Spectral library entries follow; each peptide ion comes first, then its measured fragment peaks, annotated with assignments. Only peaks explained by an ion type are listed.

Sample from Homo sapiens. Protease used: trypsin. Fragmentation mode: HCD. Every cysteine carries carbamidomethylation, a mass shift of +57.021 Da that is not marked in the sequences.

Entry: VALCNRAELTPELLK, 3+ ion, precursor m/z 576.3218
102.055	15	Imm-E
129.102	59	y1-H2O+
130.086	24	y1-NH3+
143.118	100	a2+
147.112	57	y1+
157.133	22	int AL-CO
171.112	97	b2+
185.128	12	int AL
227.102	31	int PE
260.196	35	y2+
340.186	29	int PEL
373.278	19	y3+
599.375	50	y5+
642.367	18	y11++
722.382	57	y12++
778.924	91	y13++
814.442	83	y14++
Confidence: very high